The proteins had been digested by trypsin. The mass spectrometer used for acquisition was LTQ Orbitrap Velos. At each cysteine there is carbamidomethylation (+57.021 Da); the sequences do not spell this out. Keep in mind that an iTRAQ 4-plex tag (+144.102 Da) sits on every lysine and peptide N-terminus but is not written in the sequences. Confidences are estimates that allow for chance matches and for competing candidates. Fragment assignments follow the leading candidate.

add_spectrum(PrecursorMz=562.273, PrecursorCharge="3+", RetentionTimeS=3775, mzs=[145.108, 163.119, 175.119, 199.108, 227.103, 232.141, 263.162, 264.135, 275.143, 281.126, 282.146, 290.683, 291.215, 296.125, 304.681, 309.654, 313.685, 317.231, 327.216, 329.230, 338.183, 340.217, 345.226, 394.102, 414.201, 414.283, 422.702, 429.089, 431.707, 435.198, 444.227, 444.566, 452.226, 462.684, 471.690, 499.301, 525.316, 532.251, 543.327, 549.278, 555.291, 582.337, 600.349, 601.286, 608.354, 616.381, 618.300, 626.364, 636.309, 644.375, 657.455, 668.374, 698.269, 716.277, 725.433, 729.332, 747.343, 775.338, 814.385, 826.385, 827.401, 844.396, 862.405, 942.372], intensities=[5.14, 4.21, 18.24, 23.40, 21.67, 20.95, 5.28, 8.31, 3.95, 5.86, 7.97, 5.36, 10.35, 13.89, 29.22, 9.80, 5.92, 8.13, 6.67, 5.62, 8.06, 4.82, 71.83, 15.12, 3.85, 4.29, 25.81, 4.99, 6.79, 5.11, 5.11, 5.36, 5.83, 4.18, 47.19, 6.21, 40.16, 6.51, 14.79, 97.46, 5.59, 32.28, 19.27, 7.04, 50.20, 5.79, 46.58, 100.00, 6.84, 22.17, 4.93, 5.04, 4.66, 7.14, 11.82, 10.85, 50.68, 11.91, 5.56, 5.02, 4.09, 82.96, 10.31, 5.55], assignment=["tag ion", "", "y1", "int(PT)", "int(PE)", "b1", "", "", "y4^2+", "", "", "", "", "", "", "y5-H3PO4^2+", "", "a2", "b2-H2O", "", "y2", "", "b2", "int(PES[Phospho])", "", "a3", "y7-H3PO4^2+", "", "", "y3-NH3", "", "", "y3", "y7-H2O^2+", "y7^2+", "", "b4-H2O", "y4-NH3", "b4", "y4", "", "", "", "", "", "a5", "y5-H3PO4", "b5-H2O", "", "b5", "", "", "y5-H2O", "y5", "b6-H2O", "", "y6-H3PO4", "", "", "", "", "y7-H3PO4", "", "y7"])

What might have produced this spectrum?
SLPTTVPES[Phospho]PNYR - almost certain

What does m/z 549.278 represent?
At m/z 549.278: y4, corresponding to the last 4 residues (PNYR), charge 1+.

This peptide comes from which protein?
La-related protein 1 (LARP1, Q6PKG0), residues 766 to 778.

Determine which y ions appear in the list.
y1, y2, y3, y4, y5 and y7.